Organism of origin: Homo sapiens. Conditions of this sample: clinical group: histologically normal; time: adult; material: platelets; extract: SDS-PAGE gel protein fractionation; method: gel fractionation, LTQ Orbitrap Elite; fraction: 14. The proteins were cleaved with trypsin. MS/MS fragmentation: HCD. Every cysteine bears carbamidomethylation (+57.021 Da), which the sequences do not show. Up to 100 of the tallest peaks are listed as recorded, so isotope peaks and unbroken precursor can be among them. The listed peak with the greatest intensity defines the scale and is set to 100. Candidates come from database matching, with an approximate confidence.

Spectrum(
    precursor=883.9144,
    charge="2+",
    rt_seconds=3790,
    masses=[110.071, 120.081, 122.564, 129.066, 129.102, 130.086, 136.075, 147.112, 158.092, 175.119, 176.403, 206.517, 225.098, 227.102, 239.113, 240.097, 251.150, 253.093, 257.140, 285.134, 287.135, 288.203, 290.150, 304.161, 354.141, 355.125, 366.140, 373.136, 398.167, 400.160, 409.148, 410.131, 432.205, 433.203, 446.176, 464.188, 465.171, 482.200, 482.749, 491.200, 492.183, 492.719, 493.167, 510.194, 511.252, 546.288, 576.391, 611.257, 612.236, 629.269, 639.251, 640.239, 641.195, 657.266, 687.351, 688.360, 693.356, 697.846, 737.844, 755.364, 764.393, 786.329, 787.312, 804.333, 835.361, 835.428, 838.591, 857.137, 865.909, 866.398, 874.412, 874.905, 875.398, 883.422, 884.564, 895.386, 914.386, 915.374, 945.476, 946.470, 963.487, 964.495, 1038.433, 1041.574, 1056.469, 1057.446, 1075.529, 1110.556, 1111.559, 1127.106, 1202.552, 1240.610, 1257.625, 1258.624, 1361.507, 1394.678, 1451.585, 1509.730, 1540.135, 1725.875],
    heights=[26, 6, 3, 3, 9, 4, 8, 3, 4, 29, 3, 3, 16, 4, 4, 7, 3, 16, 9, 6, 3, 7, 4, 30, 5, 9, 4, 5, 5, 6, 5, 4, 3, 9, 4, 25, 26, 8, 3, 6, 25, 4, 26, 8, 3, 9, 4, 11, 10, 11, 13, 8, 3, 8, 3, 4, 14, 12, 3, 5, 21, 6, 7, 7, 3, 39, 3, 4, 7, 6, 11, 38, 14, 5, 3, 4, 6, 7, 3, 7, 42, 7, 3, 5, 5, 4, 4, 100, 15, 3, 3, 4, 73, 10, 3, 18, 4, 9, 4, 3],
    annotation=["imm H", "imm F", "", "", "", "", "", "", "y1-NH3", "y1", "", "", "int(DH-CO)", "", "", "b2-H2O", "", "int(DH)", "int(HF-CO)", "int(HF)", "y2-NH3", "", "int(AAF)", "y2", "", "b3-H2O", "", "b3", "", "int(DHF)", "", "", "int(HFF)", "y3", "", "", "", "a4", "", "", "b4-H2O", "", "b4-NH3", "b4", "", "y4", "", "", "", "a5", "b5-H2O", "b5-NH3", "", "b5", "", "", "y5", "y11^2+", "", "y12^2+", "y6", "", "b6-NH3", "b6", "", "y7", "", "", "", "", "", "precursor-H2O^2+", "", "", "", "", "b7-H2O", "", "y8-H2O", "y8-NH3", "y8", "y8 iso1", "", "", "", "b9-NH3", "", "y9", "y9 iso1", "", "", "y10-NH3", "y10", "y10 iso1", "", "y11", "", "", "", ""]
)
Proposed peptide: QQ[+0.9840]DHFFQAAFLEER
Confidence in the match: fairly high
Alternative assignments: Q[+0.9840]QDHFFQAAFLEER (very low)
The fragments leave the site open.
Explained intensity: 71%
Backbone bonds with an ion: 12 of 13
Protein match: Pleckstrin (PLEK, P08567)
Location: 76-89
Neutral mass: 1765.814 Da
Residues the ladder does not order: Q1-Q2